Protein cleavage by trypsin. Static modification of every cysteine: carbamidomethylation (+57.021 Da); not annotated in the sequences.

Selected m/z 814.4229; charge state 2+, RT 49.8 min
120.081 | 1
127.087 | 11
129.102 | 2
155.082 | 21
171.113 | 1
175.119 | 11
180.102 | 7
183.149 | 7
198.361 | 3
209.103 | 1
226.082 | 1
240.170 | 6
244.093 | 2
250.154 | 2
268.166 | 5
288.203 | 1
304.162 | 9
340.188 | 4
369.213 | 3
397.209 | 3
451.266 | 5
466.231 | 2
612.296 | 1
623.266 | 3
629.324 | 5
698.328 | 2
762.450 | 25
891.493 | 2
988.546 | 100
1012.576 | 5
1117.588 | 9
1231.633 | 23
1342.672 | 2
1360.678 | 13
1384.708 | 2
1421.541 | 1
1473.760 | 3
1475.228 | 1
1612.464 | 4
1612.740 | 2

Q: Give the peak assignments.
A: 175.12 [y1 +R], 288.20 [y2 +I], 451.27 [y3 +Y], 762.45 [y6 +PTI], 891.49 [y7 +E], 988.55 [y8 +P], 1117.59 [y9 +E], 1231.63 [y10 +N], 1360.68 [y11 +E], 1473.76 [y12 +I], 155.08 [b2 +GP], 268.17 [b3 +I], 397.21 [b4 +E], 1342.67 [y11-18], 250.15 [b3-18], 623.27 [b6-17], 127.09 [a2], 240.17 [a3], 369.21 [a4], 226.08 [int(EN-18)], 244.09 [int(EN)], 340.19 [int(PIE)]

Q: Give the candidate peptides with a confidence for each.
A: GPIENEPEPTIYIR 99%

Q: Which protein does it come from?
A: Putative mitotic checkpoint protein bub3 (A0A3Q0KF79), residues 319 to 332.

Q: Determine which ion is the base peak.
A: The peak at m/z 988.546 comes from y8, that is, the last 8 residues (PEPTIYIR), charge 1+.

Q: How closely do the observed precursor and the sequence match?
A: Theory gives m/z 814.4199; the error is then +3.6 ppm.

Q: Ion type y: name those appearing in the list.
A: y1, y2, y3, y6, y7, y8, y9, y10, y11 and y12.